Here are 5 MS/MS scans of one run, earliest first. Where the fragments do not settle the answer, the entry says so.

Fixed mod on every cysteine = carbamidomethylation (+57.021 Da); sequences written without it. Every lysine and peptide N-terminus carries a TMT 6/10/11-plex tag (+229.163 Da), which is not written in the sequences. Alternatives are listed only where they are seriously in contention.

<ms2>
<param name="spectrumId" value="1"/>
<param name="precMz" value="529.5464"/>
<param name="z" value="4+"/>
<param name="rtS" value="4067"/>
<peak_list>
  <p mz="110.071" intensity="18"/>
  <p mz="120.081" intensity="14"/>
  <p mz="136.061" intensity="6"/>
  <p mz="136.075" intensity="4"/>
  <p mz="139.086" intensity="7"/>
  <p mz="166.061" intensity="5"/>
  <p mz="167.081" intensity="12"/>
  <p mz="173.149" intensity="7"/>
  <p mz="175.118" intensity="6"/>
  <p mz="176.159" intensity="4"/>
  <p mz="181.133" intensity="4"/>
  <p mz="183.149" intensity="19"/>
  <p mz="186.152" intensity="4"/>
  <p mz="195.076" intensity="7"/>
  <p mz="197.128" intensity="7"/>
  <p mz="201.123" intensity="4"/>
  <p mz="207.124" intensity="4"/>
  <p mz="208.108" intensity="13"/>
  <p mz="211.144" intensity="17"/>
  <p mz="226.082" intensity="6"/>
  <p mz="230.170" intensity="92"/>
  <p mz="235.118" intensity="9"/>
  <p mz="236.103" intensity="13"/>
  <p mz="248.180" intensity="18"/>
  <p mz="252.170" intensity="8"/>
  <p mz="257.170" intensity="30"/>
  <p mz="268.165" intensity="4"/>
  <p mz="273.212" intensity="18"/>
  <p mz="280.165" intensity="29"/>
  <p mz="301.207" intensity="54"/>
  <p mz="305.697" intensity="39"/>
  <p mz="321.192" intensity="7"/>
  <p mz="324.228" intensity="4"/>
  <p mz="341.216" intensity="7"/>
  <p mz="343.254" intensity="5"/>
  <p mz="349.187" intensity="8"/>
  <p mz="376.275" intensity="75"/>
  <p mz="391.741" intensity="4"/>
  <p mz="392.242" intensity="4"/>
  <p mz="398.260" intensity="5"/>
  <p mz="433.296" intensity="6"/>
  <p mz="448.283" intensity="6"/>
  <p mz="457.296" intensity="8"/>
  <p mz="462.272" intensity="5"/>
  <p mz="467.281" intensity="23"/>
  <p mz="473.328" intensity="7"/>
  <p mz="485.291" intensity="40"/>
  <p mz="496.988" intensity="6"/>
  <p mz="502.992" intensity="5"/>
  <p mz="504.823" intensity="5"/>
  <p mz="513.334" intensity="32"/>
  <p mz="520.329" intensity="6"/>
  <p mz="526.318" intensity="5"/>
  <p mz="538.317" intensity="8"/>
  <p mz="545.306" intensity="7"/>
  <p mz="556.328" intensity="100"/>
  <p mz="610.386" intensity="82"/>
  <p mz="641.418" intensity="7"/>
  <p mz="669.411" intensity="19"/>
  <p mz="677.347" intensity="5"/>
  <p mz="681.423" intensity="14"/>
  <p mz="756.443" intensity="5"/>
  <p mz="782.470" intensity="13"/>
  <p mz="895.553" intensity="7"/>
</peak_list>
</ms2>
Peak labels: 376.275 = y1 +K | 513.334 = y2 +H | 257.170 = y2²⁺ | 610.386 = y3 +P | 305.697 = y3²⁺ | 681.423 = y4 +A | 341.216 = y4²⁺ | 782.470 = y5 +T | 391.741 = y5²⁺ | 895.553 = y6 +L | 448.283 = y6²⁺ | 504.823 = y7²⁺ +L | 301.207 = b1 +A | 398.260 = b2 +P | 485.291 = b3 +S | 556.328 = b4 +A | 669.411 = b5 +L | 756.443 = b6 +S | 467.281 = b3-H2O | 538.317 = b4-H2O | 273.212 = a1 | 457.296 = a3 | 641.418 = a5 | 183.149 = int PL-CO | 201.123 = int LS | 207.124 = int PH-CO | 211.144 = int PL | 235.118 = int PH | 324.228 = int PLL | 110.071 = imm H | 230.170 = cleaved tag | 392.242 = y5²⁺ iso1
Possible sequences:
1. APSALSSS[Phospho]PLLTAPHK [leaning]
2. APSALSS[Phospho]SPLLTAPHK [doubtful]
These differ only in where the modification sits.

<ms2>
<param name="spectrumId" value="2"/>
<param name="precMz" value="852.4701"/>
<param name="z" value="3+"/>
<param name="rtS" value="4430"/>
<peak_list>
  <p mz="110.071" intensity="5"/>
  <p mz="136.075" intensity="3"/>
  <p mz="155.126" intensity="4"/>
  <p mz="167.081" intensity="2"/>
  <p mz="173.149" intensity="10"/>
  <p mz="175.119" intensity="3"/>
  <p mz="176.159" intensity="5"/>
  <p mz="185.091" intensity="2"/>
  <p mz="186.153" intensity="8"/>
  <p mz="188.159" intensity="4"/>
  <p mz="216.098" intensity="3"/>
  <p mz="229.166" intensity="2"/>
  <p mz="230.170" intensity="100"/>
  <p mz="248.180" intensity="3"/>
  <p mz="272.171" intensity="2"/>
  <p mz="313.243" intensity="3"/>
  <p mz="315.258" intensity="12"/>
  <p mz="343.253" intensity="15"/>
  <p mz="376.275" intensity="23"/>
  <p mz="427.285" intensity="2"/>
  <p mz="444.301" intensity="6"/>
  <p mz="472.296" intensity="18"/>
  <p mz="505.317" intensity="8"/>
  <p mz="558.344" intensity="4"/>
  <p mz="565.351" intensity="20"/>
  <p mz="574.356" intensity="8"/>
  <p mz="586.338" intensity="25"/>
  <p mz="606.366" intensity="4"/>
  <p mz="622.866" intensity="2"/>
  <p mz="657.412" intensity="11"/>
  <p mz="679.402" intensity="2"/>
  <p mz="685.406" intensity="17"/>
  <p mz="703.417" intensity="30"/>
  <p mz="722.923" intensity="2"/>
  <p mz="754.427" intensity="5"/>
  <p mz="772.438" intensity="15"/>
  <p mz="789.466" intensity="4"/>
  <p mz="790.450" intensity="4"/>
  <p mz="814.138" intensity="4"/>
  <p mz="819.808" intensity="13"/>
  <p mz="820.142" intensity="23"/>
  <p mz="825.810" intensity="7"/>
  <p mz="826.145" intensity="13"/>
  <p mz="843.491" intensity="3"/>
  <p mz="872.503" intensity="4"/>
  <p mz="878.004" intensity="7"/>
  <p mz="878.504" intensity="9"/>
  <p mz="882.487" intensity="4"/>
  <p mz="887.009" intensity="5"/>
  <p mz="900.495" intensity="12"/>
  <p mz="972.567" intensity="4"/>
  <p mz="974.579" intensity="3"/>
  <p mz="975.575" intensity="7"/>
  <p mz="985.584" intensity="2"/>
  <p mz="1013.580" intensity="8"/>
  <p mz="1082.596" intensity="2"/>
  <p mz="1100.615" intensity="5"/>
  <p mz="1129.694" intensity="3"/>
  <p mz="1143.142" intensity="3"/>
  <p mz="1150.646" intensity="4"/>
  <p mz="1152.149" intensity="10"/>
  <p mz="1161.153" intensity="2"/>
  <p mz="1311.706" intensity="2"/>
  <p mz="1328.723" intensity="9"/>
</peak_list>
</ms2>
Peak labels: 376.275 = y1 +K | 505.317 = y2 +E | 606.366 = y3 +T | 703.417 = y4 +P | 343.253 = b1 +L | 472.296 = b2 +E | 586.338 = b3 +N | 685.406 = b4 +V | 772.438 = b5 +S | 900.495 = b6 +Q | 1013.580 = b7 +L | 1100.615 = b8 +S | 1328.723 = b10 +LD | 843.491 = b11²⁺ +K | 1129.694 = y6-H3PO4 | 565.351 = y6-H3PO4²⁺ | 622.866 = y7-H3PO4²⁺ | 679.402 = y8-H3PO4²⁺ | 722.923 = y9-H3PO4²⁺ | 887.009 = y12-H3PO4²⁺ | 754.427 = b5-H2O | 882.487 = b6-H2O | 1082.596 = b8-H2O | 1311.706 = b10-NH3 | 878.004 = b12-H3PO4²⁺ | 315.258 = a1 | 444.301 = a2 | 558.344 = a3 | 657.412 = a4 | 872.503 = a6 | 985.584 = a7 | 819.808 = parent-H3PO4³⁺ | 216.098 = int SQ | 230.170 = cleaved tag | 820.142 = parent-H3PO4³⁺ iso1 | 878.504 = b12-H3PO4²⁺ iso1
Possible sequences:
1. LENVSQLSLDKS[Phospho]PTEK [confident]

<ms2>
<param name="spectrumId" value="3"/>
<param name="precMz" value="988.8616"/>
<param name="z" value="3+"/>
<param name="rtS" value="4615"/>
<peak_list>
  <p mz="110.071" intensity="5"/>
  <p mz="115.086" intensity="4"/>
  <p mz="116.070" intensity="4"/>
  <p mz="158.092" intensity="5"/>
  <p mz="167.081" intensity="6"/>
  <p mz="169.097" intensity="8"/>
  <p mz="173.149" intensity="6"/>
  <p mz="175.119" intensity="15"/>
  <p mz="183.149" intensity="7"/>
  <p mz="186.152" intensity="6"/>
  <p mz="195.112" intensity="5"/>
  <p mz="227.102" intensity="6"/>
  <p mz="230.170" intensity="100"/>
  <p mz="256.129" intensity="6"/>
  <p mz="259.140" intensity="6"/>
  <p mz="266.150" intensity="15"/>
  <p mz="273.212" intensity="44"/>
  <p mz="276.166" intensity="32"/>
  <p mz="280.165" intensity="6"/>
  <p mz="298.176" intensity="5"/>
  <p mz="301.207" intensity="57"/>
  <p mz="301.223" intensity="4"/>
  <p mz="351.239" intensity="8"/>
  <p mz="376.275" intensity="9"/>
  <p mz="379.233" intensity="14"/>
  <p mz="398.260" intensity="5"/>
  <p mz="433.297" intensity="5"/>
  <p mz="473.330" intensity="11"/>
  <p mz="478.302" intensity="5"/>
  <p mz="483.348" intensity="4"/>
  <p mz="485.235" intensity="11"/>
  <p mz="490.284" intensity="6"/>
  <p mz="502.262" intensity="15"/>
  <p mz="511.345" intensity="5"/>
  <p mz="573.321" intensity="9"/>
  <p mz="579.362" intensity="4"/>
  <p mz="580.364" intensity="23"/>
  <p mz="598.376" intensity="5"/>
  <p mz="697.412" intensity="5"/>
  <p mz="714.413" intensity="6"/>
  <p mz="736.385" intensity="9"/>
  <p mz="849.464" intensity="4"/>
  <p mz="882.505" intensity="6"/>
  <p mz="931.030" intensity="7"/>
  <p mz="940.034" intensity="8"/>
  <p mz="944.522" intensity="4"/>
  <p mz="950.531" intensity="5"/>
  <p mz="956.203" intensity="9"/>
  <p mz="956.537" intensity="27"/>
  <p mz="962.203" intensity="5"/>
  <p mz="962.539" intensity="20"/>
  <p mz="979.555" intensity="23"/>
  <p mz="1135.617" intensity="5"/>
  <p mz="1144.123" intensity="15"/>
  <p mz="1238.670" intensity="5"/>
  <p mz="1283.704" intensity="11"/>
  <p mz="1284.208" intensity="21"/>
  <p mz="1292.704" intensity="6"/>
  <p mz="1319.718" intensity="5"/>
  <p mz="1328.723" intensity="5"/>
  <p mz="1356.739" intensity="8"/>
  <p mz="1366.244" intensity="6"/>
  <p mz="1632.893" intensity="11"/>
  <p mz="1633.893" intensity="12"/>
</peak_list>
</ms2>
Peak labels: 175.119 = y1 +R | 276.166 = y2 +T | 502.262 = y4 +PE | 714.413 = y6 +LV | 882.505 = y8 +PA | 979.555 = y9 +P | 490.284 = y9²⁺ | 1238.670 = y12 +SAT | 1632.893 = y16 | 1144.123 = y22²⁺ | 301.207 = b1 +A | 398.260 = b2 +P | 511.345 = b3 +L | 158.092 = y1-NH3 | 259.140 = y2-NH3 | 485.235 = y4-NH3 | 1135.617 = y22-NH3²⁺ | 1283.704 = y25-H3PO4²⁺ | 580.364 = b4-H3PO4 | 944.522 = b17-H3PO4²⁺ | 273.212 = a1 | 483.348 = a3 | 956.203 = parent-H3PO4³⁺ | 169.097 = int PA | 195.112 = int PP | 227.102 = int PE | 266.150 = int PPA | 280.165 = int PSL-H2O | 298.176 = int PSL | 379.233 = int PPAL | 478.302 = int PPALV | 230.170 = cleaved tag | 956.537 = parent-H3PO4³⁺ iso1 | 1284.208 = y25-H3PO4²⁺ iso1 | 1633.893 = y16 iso1
Possible sequences:
1. APLS[Phospho]PSLNSRPSPISATPPALVPETR [leaning]
2. APLSPS[Phospho]LNSRPSPISATPPALVPETR [doubtful]
These differ only in where the modification sits.

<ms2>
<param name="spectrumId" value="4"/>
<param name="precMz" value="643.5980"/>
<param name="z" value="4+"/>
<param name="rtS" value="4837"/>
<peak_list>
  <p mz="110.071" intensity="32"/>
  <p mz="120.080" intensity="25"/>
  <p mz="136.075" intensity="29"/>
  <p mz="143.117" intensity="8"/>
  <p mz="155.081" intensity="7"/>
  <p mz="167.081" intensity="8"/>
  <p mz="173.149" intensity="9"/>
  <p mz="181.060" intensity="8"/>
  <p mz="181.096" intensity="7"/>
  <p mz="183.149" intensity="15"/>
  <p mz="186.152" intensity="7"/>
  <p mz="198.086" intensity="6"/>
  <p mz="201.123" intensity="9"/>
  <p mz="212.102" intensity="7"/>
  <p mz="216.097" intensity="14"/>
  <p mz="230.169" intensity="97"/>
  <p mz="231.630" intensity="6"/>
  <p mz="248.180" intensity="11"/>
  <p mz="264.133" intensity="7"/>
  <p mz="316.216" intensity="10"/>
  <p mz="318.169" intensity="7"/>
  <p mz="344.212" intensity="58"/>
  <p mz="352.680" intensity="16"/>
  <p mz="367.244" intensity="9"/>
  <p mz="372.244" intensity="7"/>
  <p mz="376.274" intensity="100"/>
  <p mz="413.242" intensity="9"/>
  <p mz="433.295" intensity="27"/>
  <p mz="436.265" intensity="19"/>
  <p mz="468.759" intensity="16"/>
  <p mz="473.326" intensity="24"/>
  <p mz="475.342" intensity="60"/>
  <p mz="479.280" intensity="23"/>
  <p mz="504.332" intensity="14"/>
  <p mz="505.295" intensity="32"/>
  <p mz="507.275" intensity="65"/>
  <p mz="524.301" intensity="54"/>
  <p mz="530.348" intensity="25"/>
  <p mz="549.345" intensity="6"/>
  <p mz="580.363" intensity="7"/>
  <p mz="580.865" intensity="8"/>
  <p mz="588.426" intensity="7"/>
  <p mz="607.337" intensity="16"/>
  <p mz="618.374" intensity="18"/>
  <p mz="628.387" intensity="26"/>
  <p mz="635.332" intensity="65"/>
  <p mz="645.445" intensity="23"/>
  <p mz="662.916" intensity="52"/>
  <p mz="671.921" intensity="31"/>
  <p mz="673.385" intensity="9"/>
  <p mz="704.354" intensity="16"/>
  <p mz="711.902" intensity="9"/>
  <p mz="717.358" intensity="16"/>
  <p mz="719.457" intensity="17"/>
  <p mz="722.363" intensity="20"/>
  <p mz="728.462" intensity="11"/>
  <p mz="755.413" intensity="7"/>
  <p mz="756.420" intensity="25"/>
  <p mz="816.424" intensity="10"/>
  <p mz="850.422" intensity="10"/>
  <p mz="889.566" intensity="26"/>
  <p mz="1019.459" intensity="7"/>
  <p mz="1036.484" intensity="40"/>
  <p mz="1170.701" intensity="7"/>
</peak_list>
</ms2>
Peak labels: 376.274 = y1 +K | 475.342 = y2 +V | 588.426 = y3 +I | 645.445 = y4 +G | 889.566 = y6 +PF | 711.902 = y10²⁺ | 344.212 = b1 +N | 507.275 = b2 +Y | 635.332 = b3 +Q | 722.363 = b4 +S | 850.422 = b5 +Q | 1036.484 = b7 +AD | 662.916 = y10-H3PO4²⁺ | 719.457 = y11-H3PO4²⁺ | 704.354 = b4-H2O | 1019.459 = b7-NH3 | 316.216 = a1 | 479.280 = a2 | 607.337 = a3 | 198.086 = int QS-H2O | 216.097 = int QS | 367.244 = int PIR | 120.080 = imm F | 136.075 = imm Y | 230.169 = cleaved tag
Possible sequences:
1. NYQSQADIPIRS[Phospho]PFGIVK [confident]

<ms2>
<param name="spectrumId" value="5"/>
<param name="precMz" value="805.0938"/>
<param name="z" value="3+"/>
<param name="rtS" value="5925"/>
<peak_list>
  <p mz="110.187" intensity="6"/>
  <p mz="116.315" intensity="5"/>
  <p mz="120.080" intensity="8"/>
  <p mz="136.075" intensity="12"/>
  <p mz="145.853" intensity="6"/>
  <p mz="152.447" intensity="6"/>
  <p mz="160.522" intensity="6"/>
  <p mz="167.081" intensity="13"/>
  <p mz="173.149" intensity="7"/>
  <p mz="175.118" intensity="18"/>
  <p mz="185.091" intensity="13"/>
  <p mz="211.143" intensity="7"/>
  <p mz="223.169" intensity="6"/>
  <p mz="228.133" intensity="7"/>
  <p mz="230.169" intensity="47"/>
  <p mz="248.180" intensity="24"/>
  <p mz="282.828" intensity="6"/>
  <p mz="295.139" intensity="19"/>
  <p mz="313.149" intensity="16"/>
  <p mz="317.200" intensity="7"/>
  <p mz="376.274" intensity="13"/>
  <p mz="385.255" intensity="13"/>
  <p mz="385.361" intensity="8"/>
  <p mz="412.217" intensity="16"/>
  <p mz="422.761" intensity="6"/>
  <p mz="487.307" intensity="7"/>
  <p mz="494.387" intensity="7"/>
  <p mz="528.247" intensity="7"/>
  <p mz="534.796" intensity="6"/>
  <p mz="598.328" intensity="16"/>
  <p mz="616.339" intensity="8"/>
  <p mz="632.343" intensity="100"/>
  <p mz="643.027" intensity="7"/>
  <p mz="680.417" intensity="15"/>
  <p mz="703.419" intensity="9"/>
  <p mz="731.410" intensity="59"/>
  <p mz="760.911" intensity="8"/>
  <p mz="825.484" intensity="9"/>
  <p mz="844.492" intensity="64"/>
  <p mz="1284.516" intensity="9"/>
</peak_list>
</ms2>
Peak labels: 175.118 = y1 +R | 385.255 = y3 +PL | 616.339 = y6 +GSS | 317.200 = b1 +S | 632.343 = b4 +SLD | 731.410 = b5 +V | 844.492 = b6 +L | 228.133 = y4-NH3²⁺ | 598.328 = y6-H2O | 703.419 = a5 | 167.081 = int PS-H2O | 185.091 = int PS | 211.143 = int LP | 295.139 = int PSQ-H2O | 313.149 = int PSQ | 412.217 = int PSQV | 136.075 = imm Y | 230.169 = cleaved tag
Possible sequences:
1. SSLDVLPSQVY[Phospho]SLVGSSPLR [doubtful]
2. SSLDVLPSQVYS[Phospho]LVGSSPLR [doubtful]
3. SSLDVLPSQVYSLVGSS[Phospho]PLR [doubtful]
4. SSLDVLPS[Phospho]QVYSLVGSSPLR [doubtful]
These differ only in where the modification sits.

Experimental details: Taxonomy: Homo sapiens. The enzyme used for digestion was trypsin. Acquisition instrument: Q Exactive.